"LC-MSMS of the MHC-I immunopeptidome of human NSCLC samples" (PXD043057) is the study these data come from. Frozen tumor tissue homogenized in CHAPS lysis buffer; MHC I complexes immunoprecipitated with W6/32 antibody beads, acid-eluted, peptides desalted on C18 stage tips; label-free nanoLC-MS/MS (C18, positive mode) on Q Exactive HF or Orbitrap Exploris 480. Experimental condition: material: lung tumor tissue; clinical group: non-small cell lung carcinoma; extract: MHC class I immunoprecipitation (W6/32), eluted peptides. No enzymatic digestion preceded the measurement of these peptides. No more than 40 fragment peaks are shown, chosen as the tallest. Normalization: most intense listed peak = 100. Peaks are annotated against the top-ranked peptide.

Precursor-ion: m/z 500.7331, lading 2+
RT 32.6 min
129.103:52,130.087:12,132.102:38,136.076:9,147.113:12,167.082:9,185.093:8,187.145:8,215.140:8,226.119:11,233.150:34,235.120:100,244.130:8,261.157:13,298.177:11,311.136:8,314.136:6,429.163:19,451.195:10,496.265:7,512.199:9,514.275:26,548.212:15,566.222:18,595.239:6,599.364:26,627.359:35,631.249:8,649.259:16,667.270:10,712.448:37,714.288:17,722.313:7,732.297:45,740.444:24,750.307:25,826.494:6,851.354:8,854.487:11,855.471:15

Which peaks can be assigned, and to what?
y1 at 132.102, y2 at 233.150, b2 at 235.120, b4 at 451.195, b5 at 566.222, b6 at 667.270, y2-H2O at 215.140, b5-H2O at 548.212, b6-H2O at 649.259, b7-H2O at 750.307, b8-H2O at 851.354, internal-PTD at 314.136, internal-PTDD at 429.163

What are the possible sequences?
HPTDDTTTL - 0.99

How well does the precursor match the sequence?
The deviation from the calculated m/z of 500.7327 is +0.7 ppm.

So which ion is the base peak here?
Ion b2 is the peak at m/z 235.120: the first 2 residues (HP), charge 1+.

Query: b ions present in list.
b2, b4, b5 and b6.